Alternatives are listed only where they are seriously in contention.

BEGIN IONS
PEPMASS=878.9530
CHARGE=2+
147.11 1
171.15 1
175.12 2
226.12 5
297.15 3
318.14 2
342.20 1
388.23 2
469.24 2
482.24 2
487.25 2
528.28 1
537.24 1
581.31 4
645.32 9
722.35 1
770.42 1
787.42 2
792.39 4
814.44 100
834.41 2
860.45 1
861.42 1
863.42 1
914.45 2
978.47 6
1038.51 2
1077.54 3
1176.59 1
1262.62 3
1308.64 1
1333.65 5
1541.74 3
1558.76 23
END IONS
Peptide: VVPQAGQVWFPD[+57.0215]SAAK
Certainty: 70%
Alternative assignments: none found
Precursor neutral mass: 1755.891 Da
Fragment matches: {"147.11": "y1", "171.15": "a2", "297.15": "PQA internal", "482.24": "PQAGQ internal", "581.31": "PQAGQV internal", "645.32": "y6", "722.35": "y13-H2O 2+", "792.39": "y7", "978.47": "y8", "1077.54": "y9", "1262.62": "y11", "1333.65": "y12", "1541.74": "y14-NH3", "1558.76": "y14"}

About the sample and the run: Biological source: Arabidopsis thaliana. Sample details: strain: Col-0; material: root; treatment: biotin 150 µM, 1 h; extract: streptavidin pull-down of biotinylated proteins. Protease: trypsin. Data were collected on Q Exactive HF. The software merged each recognised isotope cluster into one peak at charge 1.